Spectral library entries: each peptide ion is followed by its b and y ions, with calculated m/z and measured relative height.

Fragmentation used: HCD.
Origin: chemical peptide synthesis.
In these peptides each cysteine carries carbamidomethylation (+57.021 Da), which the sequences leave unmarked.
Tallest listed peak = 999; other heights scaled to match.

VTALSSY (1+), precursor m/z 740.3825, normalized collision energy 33
182.081: 428 "y1"
201.123: 535 "b2"
269.113: 571 "y2"
272.160: 999 "b3"
356.145: 250 "y3"
385.245: 321 "b4"
469.229: 71 "y4"
472.277: 107 "b5"

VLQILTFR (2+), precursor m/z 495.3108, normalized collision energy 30
175.119: 70 "y1"
213.160: 290 "b2"
268.663: 40 "y4++"
322.187: 110 "y2"
341.218: 280 "b3"
389.235: 30 "y6++"
423.235: 310 "y3"
445.777: 20 "y7++"
454.302: 30 "b4"
536.319: 539 "y4"
649.403: 739 "y5"
777.462: 999 "y6"
890.546: 130 "y7"

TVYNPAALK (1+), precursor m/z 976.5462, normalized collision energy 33
147.113: 40 "y1"
201.123: 200 "b2"
260.197: 60 "y2"
331.234: 140 "y3"
364.187: 110 "b3"
402.271: 40 "y4"
478.230: 150 "b4"
499.324: 999 "y5"
575.282: 60 "b5"
613.367: 160 "y6"
646.320: 90 "b6"
717.357: 100 "b7"
776.430: 170 "y7"
830.441: 50 "b8"

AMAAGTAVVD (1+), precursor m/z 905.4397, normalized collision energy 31
203.085: 282 "b2"
233.113: 217 "y2"
274.122: 695 "b3"
332.182: 43 "y3"
345.159: 586 "b4"
402.181: 195 "b5"
503.228: 630 "b6"
574.265: 999 "b7"
632.325: 65 "y7"
673.334: 543 "b8"

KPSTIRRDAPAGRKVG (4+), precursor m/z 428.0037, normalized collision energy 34
342.711: 10 "y7++"
378.230: 10 "y8++"
414.235: 50 "b4"
469.604: 20 "b13+++"
495.287: 30 "y14+++"
513.296: 20 "b9++"
527.638: 999 "y15+++"
684.415: 40 "y7"
755.452: 60 "y8"

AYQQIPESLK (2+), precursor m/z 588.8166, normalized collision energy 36
147.113: 80 "y1"
235.108: 110 "b2"
260.197: 40 "y2"
287.166: 40 "y5++"
347.229: 200 "y3"
363.166: 70 "b3"
476.271: 50 "y4"
491.225: 40 "b4"
573.324: 999 "y5"
686.408: 180 "y6"
814.467: 80 "y7"
942.525: 40 "y8"

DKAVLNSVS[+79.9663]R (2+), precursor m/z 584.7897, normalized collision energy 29
175.119: 80 "y1"
244.129: 320 "b2"
315.166: 310 "b3"
414.235: 290 "b4"
641.362: 30 "b6"
642.261: 70 "y5"
755.345: 190 "y6"
827.462: 999 "b8"
854.413: 100 "y7"
925.450: 110 "y8"